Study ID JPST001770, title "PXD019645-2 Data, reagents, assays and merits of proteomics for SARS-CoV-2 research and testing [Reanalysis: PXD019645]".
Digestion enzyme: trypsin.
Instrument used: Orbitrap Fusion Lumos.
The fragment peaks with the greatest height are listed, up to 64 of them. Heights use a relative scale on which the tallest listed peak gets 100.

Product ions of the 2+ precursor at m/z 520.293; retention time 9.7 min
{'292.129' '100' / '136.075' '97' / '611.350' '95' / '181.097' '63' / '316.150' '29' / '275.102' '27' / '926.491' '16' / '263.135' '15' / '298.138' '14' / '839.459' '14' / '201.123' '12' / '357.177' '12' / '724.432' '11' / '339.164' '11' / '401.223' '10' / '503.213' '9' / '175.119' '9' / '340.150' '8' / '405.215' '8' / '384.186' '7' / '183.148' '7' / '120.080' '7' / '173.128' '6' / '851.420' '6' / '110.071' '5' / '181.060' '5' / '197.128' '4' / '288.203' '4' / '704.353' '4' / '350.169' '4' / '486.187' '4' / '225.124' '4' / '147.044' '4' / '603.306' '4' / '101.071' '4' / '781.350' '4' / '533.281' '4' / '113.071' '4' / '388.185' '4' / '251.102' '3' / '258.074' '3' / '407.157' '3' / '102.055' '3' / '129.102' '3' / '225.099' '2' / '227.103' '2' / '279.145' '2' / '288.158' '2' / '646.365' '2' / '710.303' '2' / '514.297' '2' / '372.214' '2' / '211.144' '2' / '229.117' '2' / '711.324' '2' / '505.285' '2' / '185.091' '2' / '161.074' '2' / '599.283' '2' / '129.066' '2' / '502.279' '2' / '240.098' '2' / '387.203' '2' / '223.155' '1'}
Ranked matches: {"ISDIPIPER": "99%"}
PTMs: none
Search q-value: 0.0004
Fragment ions:
102.055 imm. E
173.128 a2
175.119 y1
201.123 b2
288.158 a3
298.138 b3-H2O
316.150 b3
384.186 y3-NH3
514.297 y4
611.350 y5
724.432 y6
839.459 y7
926.491 y8